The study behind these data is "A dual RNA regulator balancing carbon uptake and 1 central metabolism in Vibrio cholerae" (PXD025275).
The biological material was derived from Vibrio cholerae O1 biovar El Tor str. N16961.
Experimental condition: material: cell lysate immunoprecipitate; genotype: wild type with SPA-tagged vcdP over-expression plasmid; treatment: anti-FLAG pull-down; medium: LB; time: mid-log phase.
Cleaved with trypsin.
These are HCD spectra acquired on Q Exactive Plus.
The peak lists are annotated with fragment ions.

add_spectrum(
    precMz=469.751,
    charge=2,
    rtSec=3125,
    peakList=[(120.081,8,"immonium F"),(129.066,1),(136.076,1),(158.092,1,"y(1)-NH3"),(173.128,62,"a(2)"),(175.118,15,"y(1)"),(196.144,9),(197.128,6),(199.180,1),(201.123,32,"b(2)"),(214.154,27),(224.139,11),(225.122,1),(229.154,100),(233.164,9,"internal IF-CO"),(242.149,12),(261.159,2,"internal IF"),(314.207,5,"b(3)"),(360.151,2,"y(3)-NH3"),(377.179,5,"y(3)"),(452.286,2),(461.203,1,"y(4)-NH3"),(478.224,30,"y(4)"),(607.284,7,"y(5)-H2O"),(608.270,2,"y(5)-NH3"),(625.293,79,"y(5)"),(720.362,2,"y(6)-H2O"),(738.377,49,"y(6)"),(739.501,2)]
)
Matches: {"SLIFTSDR": 0.99}
Modifications: none
Elemental formula: C41H67N11O14
Calculated monoisotopic mass: 937.4869 Da
Intensity explained: 64%
Bond coverage: 5 of 7
Observed mass: 937.487 Da